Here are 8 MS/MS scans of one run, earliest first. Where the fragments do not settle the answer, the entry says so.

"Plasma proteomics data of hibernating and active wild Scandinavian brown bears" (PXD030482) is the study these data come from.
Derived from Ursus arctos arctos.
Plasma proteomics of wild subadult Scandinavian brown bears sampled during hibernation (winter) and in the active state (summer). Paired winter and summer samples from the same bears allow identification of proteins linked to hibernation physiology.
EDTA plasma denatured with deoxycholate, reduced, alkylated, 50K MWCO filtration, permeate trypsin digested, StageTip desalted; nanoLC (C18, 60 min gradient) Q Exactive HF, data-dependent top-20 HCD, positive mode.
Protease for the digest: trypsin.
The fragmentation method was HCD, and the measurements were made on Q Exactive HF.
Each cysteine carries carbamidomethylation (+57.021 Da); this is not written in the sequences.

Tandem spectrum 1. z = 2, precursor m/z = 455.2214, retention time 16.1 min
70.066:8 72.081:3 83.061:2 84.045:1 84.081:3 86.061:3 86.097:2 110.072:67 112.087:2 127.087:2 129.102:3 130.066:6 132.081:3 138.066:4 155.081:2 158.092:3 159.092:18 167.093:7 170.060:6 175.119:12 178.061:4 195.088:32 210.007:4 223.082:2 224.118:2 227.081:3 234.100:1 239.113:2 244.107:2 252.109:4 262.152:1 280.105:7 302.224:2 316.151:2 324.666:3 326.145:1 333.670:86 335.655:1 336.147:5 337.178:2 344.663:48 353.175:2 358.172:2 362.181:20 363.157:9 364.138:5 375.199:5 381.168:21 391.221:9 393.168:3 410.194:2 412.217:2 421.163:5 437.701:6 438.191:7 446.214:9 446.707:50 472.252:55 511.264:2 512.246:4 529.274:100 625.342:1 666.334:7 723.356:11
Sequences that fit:
* WGHGPP(+15.99)SR (0.75)
Measured neutral mass: 908.428 Da
Peak assignments:
70.066 8 immonium P
72.081 3 unknown
83.061 2 unknown
84.045 1 unknown
84.081 3 unknown
86.061 3 unknown
86.097 2 unknown
110.072 67 immonium H
112.087 2 immonium R-NH3
127.087 2 int(GP-CO)
129.102 3 unknown
130.066 6 unknown
132.081 3 unknown
138.066 4 unknown
155.081 2 int(GP)
158.092 3 y1-NH3
159.092 18 immonium W
167.093 7 int(GH-CO)
170.060 6 unknown
175.119 12 y1
178.061 4 unknown
195.088 32 int(GH)
210.007 4 unknown
223.082 2 unknown
224.118 2 unknown
227.081 3 unknown
234.100 1 unknown
239.113 2 unknown
244.107 2 b2
252.109 4 int(GHG)
262.152 1 y2
280.105 7 unknown
302.224 2 unknown
316.151 2 unknown
324.666 3 y6-H2O 2+
326.145 1 unknown
333.670 86 y6 2+
335.655 1 unknown
336.147 5 unknown
337.178 2 unknown
344.663 48 unknown
353.175 2 a3
358.172 2 y3-NH3
362.181 20 y7 2+
363.157 9 b3-H2O
364.138 5 unknown
375.199 5 y3
381.168 21 b3
391.221 9 unknown
393.168 3 unknown
410.194 2 a4
412.217 2 unknown
421.163 5 unknown
437.701 6 unknown
438.191 7 b4
446.214 9 p-H2O 2+
446.707 50 p-NH3 2+
472.252 55 y4
511.264 2 y5-H2O
512.246 4 y5-NH3
529.274 100 y5
625.342 1 unknown
666.334 7 y6
723.356 11 y7

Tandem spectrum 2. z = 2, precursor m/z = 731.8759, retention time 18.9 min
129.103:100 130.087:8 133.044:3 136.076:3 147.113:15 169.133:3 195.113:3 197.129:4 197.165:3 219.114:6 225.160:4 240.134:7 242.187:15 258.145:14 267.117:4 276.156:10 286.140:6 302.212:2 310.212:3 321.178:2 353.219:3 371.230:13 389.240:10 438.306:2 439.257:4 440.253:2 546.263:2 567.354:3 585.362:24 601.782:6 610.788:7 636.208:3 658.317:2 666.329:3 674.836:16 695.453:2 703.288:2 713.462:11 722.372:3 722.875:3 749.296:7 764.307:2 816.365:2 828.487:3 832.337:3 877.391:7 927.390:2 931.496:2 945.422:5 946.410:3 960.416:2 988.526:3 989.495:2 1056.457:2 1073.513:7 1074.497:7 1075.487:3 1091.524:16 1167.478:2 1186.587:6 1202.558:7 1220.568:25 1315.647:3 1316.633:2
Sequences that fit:
* LKTQQMNNDLEK selected as M+1 (0.70)
Measured neutral mass: 1461.737 Da (M+1 peak)
Peak assignments:
129.103 100 y1-H2O
130.087 8 y1-NH3
133.044 3 unknown
136.076 3 unknown
147.113 15 y1
169.133 3 unknown
195.113 3 unknown
197.129 4 unknown
197.165 3 unknown
219.114 6 unknown
225.160 4 b2-NH3
240.134 7 unknown
242.187 15 b2
258.145 14 y2-H2O
267.117 4 unknown
276.156 10 y2
286.140 6 unknown
302.212 2 unknown
310.212 3 unknown
321.178 2 unknown
353.219 3 unknown
371.230 13 y3-H2O
389.240 10 y3
438.306 2 unknown
439.257 4 unknown
440.253 2 unknown
546.263 2 unknown
567.354 3 unknown
585.362 24 unknown
601.782 6 y10-H2O 2+
610.788 7 y10 2+
636.208 3 unknown
658.317 2 b11 2+
666.329 3 y11-NH3 2+
674.836 16 y11 2+
695.453 2 unknown
703.288 2 unknown
713.462 11 unknown
722.372 3 p-H2O 2+
722.875 3 p-H2O 2+ iso1
749.296 7 unknown
764.307 2 unknown
816.365 2 unknown
828.487 3 unknown
832.337 3 unknown
877.391 7 unknown
927.390 2 unknown
931.496 2 unknown
945.422 5 unknown
946.410 3 unknown
960.416 2 unknown
988.526 3 unknown
989.495 2 unknown
1056.457 2 b9-NH3
1073.513 7 b9
1074.497 7 unknown
1075.487 3 unknown
1091.524 16 unknown
1167.478 2 unknown
1186.587 6 b10
1202.558 7 y10-H2O
1220.568 25 y10
1315.647 3 b11
1316.633 2 unknown

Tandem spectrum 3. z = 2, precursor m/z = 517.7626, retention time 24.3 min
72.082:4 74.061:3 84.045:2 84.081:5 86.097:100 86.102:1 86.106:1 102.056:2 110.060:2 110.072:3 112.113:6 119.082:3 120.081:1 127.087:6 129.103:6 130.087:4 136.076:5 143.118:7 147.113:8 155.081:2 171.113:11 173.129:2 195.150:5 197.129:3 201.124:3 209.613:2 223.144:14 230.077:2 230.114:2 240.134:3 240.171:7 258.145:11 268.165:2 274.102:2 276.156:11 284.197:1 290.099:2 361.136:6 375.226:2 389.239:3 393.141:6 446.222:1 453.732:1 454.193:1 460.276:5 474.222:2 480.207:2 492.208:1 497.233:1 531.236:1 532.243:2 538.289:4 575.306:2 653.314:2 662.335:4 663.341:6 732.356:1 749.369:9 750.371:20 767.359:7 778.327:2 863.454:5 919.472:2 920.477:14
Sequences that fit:
* (+26.02)-QINDYVEK (0.90)
Precursor mass error: +2.5 ppm; Matched intensity: 55%; Measured neutral mass: 1033.511 Da
Peak assignments:
72.082 4 immonium V
74.061 3 unknown
84.045 2 immonium E-H2O
84.081 5 immonium K-NH3
86.097 100 immonium L/I
86.102 1 unknown
86.106 1 unknown
102.056 2 immonium E
110.060 2 unknown
110.072 3 unknown
112.113 6 unknown
119.082 3 unknown
120.081 1 unknown
127.087 6 a1
129.103 6 y1-H2O
130.087 4 y1-NH3
136.076 5 immonium Y
143.118 7 unknown
147.113 8 y1
155.081 2 b1
171.113 11 unknown
173.129 2 unknown
195.150 5 unknown
197.129 3 unknown
201.124 3 unknown
209.613 2 unknown
223.144 14 unknown
230.077 2 int(ND)
230.114 2 unknown
240.134 3 unknown
240.171 7 a2
258.145 11 y2-H2O
268.165 2 b2
274.102 2 unknown
276.156 11 y2
284.197 1 unknown
290.099 2 unknown
361.136 6 unknown
375.226 2 y3
389.239 3 unknown
393.141 6 int(NDY)
446.222 1 unknown
453.732 1 unknown
454.193 1 unknown
460.276 5 unknown
474.222 2 unknown
480.207 2 b4-NH3
492.208 1 int(NDYV)
497.233 1 b4
531.236 1 unknown
532.243 2 unknown
538.289 4 y4
575.306 2 unknown
653.314 2 y5
662.335 4 unknown
663.341 6 unknown
732.356 1 unknown
749.369 9 unknown
750.371 20 unknown
767.359 7 y6
778.327 2 unknown
863.454 5 unknown
919.472 2 unknown
920.477 14 unknown

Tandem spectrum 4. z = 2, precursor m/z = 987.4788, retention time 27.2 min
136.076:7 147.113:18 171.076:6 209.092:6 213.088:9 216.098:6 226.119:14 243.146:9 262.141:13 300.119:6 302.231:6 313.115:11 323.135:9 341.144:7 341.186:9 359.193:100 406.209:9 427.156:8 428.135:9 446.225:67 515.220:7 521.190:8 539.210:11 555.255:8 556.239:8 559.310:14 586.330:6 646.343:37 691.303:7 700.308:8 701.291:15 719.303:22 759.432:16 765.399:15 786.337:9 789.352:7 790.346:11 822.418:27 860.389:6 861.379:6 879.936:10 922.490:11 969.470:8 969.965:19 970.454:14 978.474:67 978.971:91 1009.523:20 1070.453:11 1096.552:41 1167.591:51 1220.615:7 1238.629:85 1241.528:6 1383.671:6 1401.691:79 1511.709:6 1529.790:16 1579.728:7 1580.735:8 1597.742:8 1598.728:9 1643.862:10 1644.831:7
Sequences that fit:
* QSN(+0.98)NKYAASSYLSLSPDK (0.90)
* QSNN(+0.98)KYAASSYLSLSPDK (0.05)
Same sequence; the site is what is uncertain.
Precursor mass error: +2.7 ppm; Matched intensity: 81%; Measured neutral mass: 1972.943 Da
Peak assignments (first sequence):
136.076 7 immonium Y
147.113 18 y1
171.076 6 unknown
209.092 6 unknown
213.088 9 int(PD)
216.098 6 b2
226.119 14 unknown
243.146 9 int(NK)
262.141 13 y2
300.119 6 int(SPD)
302.231 6 unknown
313.115 11 b3-H2O
323.135 9 unknown
341.144 7 unknown
341.186 9 y3-H2O
359.193 100 y3
406.209 9 int(NKY)
427.156 8 b4-H2O
428.135 9 unknown
446.225 67 y4
515.220 7 unknown
521.190 8 unknown
539.210 11 unknown
555.255 8 b5-H2O
556.239 8 b5-NH3
559.310 14 y5
586.330 6 unknown
646.343 37 y6
691.303 7 unknown
700.308 8 unknown
701.291 15 unknown
719.303 22 b6-NH3
759.432 16 y7
765.399 15 y14 2+
786.337 9 unknown
789.352 7 b7-H2O
790.346 11 b7-NH3
822.418 27 y15 2+
860.389 6 b8-H2O
861.379 6 b8-NH3
879.936 10 y16 2+
922.490 11 y8
969.470 8 unknown
969.965 19 unknown
970.454 14 unknown
978.474 67 p-H2O 2+
978.971 91 p-NH3 2+
1009.523 20 y9
1070.453 11 unknown
1096.552 41 y10
1167.591 51 y11
1220.615 7 y12-H2O
1238.629 85 y12
1241.528 6 unknown
1383.671 6 y13-H2O
1401.691 79 y13
1511.709 6 b14-NH3
1529.790 16 y14
1579.728 7 unknown
1580.735 8 unknown
1597.742 8 b15-H2O
1598.728 9 b15-NH3
1643.862 10 unknown
1644.831 7 unknown

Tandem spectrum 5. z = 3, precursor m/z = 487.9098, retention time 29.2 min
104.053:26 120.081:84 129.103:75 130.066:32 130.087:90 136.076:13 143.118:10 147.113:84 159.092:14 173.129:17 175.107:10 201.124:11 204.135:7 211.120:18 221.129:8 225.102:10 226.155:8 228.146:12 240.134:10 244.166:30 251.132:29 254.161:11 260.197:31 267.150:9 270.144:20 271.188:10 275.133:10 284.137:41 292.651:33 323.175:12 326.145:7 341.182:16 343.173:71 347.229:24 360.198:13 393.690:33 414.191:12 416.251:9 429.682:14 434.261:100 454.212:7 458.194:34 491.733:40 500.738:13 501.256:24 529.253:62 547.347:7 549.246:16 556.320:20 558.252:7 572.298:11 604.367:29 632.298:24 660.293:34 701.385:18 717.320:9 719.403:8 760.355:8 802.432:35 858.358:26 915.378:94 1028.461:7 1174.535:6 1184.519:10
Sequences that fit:
* ARDWMTD(-18.01)GISSLK (0.45)
* ARDWMT(-18.01)DGISSLK (0.45)
Same sequence; the site is what is uncertain.
From protein: Apolipoprotein C-III (APOC3, A0A452S109); Measured neutral mass: 1460.708 Da
Peak assignments (first sequence):
104.053 26 immonium M
120.081 84 unknown
129.103 75 y1-H2O
130.066 32 unknown
130.087 90 y1-NH3
136.076 13 unknown
143.118 10 unknown
147.113 84 y1
159.092 14 immonium W
173.129 17 int(IS-CO)
175.107 10 unknown
201.124 11 int(IS)
204.135 7 unknown
211.120 18 b2-NH3
221.129 8 unknown
225.102 10 unknown
226.155 8 unknown
228.146 12 b2
240.134 10 unknown
244.166 30 unknown
251.132 29 unknown
254.161 11 unknown
260.197 31 y2
267.150 9 unknown
270.144 20 unknown
271.188 10 unknown
275.133 10 unknown
284.137 41 unknown
292.651 33 unknown
323.175 12 unknown
326.145 7 b3-NH3
341.182 16 unknown
343.173 71 b3
347.229 24 y3
360.198 13 unknown
393.690 33 unknown
414.191 12 unknown
416.251 9 y4-H2O
429.682 14 b7 2+
434.261 100 y4
454.212 7 unknown
458.194 34 b8 2+
491.733 40 unknown
500.738 13 unknown
501.256 24 a4
529.253 62 b4
547.347 7 y5
549.246 16 b10-H2O 2+
556.320 20 unknown
558.252 7 b10 2+
572.298 11 unknown
604.367 29 y6
632.298 24 a5
660.293 34 b5
701.385 18 y7
717.320 9 unknown
719.403 8 unknown
760.355 8 unknown
802.432 35 y8
858.358 26 b7
915.378 94 b8
1028.461 7 b9
1174.535 6 unknown
1184.519 10 b11-H2O

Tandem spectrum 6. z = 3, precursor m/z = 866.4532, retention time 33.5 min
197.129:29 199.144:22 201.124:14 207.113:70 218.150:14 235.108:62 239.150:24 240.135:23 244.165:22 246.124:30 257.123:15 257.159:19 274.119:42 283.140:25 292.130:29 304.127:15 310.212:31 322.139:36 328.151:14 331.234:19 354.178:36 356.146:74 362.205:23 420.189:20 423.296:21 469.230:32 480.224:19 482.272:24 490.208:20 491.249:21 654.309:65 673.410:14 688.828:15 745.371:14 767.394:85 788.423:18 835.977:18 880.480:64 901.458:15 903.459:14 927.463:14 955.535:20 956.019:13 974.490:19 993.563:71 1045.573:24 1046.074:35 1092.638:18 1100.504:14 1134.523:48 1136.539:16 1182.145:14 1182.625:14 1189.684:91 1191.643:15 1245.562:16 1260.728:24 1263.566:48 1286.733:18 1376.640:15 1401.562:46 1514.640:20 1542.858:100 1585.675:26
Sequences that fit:
* YASWYQQKPGQAPVLIIYENSK(+14.02) (0.40)
* YASWYQQKPGQAPVLIIYE(+14.02)NSK (0.25)
Same sequence; the site is what is uncertain.
Measured neutral mass: 2596.338 Da
Peak assignments (first sequence):
197.129 29 int(PV)
199.144 22 unknown
201.124 14 unknown
207.113 70 a2
218.150 14 unknown
235.108 62 b2
239.150 24 unknown
240.135 23 unknown
244.165 22 unknown
246.124 30 y4 2+
257.123 15 int(QQ)
257.159 19 int(QK)
274.119 42 int(SW)
283.140 25 int(PGQ)
292.130 29 int(YQ)
304.127 15 b3-H2O
310.212 31 int(PVL)
322.139 36 b3
328.151 14 unknown
331.234 19 unknown
354.178 36 int(PGQA)
356.146 74 unknown
362.205 23 y3
420.189 20 int(YQQ)
423.296 21 int(PVLI)
469.230 32 unknown
480.224 19 unknown
482.272 24 int(QQKP)
490.208 20 b4-H2O
491.249 21 y4
654.309 65 y5
673.410 14 unknown
688.828 15 unknown
745.371 14 unknown
767.394 85 y6
788.423 18 y20 3+
835.977 18 y15 2+
880.480 64 y7
901.458 15 unknown
903.459 14 unknown
927.463 14 unknown
955.535 20 y17-NH3 2+
956.019 13 unknown
974.490 19 unknown
993.563 71 y8
1045.573 24 y18 2+
1046.074 35 y18 2+ iso1
1092.638 18 y9
1100.504 14 unknown
1134.523 48 b9-H2O
1136.539 16 unknown
1182.145 14 y20 2+
1182.625 14 unknown
1189.684 91 y10
1191.643 15 unknown
1245.562 16 unknown
1260.728 24 y11
1263.566 48 unknown
1286.733 18 unknown
1376.640 15 unknown
1401.562 46 unknown
1514.640 20 unknown
1542.858 100 y14
1585.675 26 unknown

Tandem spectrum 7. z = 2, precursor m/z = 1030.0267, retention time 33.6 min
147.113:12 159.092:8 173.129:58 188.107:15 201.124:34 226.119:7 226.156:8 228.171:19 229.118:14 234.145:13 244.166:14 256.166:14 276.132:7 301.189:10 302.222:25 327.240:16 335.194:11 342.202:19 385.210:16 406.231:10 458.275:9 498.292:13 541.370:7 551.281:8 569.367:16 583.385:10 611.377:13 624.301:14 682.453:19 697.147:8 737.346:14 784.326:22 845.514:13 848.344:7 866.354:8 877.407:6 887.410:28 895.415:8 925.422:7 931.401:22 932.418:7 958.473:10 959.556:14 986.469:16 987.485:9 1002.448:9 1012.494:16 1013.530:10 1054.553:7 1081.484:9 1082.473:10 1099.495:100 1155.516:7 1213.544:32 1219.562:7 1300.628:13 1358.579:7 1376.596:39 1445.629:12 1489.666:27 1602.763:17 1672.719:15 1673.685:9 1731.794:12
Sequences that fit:
* VKVELLYNPAFCSMATSK selected as M+1 (0.99)
Matched intensity: 54%; Measured neutral mass: 2058.039 Da (M+1 peak)
Peak assignments:
147.113 12 y1
159.092 8 unknown
173.129 58 unknown
188.107 15 unknown
201.124 34 int(VE-CO)
226.119 7 unknown
226.156 8 unknown
228.171 19 b2
229.118 14 int(VE)
234.145 13 y2
244.166 14 unknown
256.166 14 unknown
276.132 7 unknown
301.189 10 unknown
302.222 25 unknown
327.240 16 b3
335.194 11 y3
342.202 19 int(VEL)
385.210 16 unknown
406.231 10 y4
458.275 9 unknown
498.292 13 unknown
541.370 7 a5
551.281 8 unknown
569.367 16 b5
583.385 10 unknown
611.377 13 unknown
624.301 14 y6
682.453 19 b6
697.147 8 unknown
737.346 14 unknown
784.326 22 y7
845.514 13 b7
848.344 7 unknown
866.354 8 unknown
877.407 6 unknown
887.410 28 unknown
895.415 8 unknown
925.422 7 unknown
931.401 22 y8
932.418 7 unknown
958.473 10 unknown
959.556 14 b8
986.469 16 unknown
987.485 9 unknown
1002.448 9 y9
1012.494 16 unknown
1013.530 10 unknown
1054.553 7 unknown
1081.484 9 y10-H2O
1082.473 10 y10-NH3
1099.495 100 y10
1155.516 7 unknown
1213.544 32 y11
1219.562 7 unknown
1300.628 13 unknown
1358.579 7 y12-H2O
1376.596 39 y12
1445.629 12 unknown
1489.666 27 y13
1602.763 17 y14
1672.719 15 unknown
1673.685 9 unknown
1731.794 12 y15

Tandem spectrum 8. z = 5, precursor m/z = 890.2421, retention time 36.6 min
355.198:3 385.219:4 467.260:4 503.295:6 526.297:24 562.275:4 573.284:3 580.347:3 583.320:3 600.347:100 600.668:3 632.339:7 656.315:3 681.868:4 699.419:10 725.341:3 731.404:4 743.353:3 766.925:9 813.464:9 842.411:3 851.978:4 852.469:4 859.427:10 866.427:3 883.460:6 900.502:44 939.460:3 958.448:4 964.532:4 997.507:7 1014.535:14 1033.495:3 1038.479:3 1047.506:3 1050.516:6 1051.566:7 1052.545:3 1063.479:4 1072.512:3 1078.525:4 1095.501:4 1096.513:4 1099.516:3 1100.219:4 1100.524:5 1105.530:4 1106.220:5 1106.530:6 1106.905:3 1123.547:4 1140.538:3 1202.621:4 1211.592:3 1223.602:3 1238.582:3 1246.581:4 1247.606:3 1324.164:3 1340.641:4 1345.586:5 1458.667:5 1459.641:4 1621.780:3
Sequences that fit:
* QKQVIDN(+0.98)ENAVNEYSSELEKHQLYIEETVNSNVPTNLR selected as M+1 (0.30)
* QKQVIDNEN(+0.98)AVNEYSSELEKHQLYIEETVNSNVPTNLR selected as M+1 (0.20)
* QKQVIDNENAVN(+0.98)EYSSELEKHQLYIEETVNSNVPTNLR selected as M+1 (0.05)
Measured neutral mass: 4446.174 Da (M+1 peak)
Peak assignments (first sequence):
355.198 3 unknown
385.219 4 b3
467.260 4 b4-NH3
503.295 6 y4
526.297 24 unknown
562.275 4 b10-H2O 2+
573.284 3 unknown
580.347 3 b5-NH3
583.320 3 y5-NH3
600.347 100 y5
600.668 3 unknown
632.339 7 unknown
656.315 3 unknown
681.868 4 unknown
699.419 10 y6
725.341 3 unknown
731.404 4 unknown
743.353 3 unknown
766.925 9 unknown
813.464 9 y7
842.411 3 unknown
851.978 4 unknown
852.469 4 unknown
859.427 10 unknown
866.427 3 y15-NH3 2+
883.460 6 y8-NH3
900.502 44 y8
939.460 3 b8-NH3
958.448 4 unknown
964.532 4 unknown
997.507 7 y9-NH3
1014.535 14 y9
1033.495 3 unknown
1038.479 3 unknown
1047.506 3 unknown
1050.516 6 unknown
1051.566 7 unknown
1052.545 3 unknown
1063.479 4 unknown
1072.512 3 unknown
1078.525 4 unknown
1095.501 4 unknown
1096.513 4 b19 2+
1099.516 3 unknown
1100.219 4 unknown
1100.524 5 unknown
1105.530 4 unknown
1106.220 5 unknown
1106.530 6 unknown
1106.905 3 unknown
1123.547 4 b10-H2O
1140.538 3 unknown
1202.621 4 unknown
1211.592 3 unknown
1223.602 3 b11-NH3
1238.582 3 unknown
1246.581 4 unknown
1247.606 3 unknown
1324.164 3 unknown
1340.641 4 b23-H2O 2+
1345.586 5 unknown
1458.667 5 unknown
1459.641 4 unknown
1621.780 3 unknown